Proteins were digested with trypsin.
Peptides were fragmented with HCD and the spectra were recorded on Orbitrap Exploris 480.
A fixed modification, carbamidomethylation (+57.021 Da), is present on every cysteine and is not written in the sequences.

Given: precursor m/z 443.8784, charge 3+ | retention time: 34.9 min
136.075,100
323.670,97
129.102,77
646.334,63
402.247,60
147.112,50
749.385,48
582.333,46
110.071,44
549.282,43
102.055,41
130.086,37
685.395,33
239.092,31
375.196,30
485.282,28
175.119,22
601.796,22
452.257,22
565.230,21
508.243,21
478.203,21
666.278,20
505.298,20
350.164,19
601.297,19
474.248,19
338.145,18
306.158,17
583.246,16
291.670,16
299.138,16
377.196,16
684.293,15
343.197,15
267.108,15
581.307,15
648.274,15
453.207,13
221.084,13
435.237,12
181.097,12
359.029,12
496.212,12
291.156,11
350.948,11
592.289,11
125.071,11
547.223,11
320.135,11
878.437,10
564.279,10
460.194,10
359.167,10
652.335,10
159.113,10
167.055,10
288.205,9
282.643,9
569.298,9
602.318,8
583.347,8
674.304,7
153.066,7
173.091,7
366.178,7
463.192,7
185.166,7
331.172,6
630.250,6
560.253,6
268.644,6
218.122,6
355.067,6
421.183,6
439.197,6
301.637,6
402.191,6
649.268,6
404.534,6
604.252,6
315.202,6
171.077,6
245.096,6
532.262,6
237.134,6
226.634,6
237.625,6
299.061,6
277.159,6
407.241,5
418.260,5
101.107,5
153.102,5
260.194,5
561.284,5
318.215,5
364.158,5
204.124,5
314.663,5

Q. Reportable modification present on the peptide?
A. Yes, it carries oxidation on M9.

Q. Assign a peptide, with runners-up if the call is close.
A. EAHTGSTPM(ox)NLR (confidence 99%)

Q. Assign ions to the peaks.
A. 102.055 -> a1, 110.071 -> imm(H), 173.091 -> a2, 175.119 -> y1, 288.205 -> y2, 291.670 -> y5-CH4SO 2+, 320.135 -> b3-H2O, 323.670 -> y5 2+, 338.145 -> b3, 402.247 -> y3, 421.183 -> b4-H2O, 439.197 -> b4, 478.203 -> b5-H2O, 485.282 -> y4-CH4SO, 496.212 -> b5, 532.262 -> y4-NH3, 549.282 -> y4, 565.230 -> b6-H2O, 582.333 -> y5-CH4SO, 583.246 -> b6, 592.289 -> y11-NH3 2+, 646.334 -> y5, 666.278 -> b7-H2O, 684.293 -> b7
Probable second peptide in the scan: KSVHEPM(ox)STGLK/3 at m/z 443.90, with 147.112 -> y1, 260.194 -> y2, 315.202 -> b3, 505.298 -> y5, 581.307 -> b5, 652.335 -> y6, 749.385 -> y7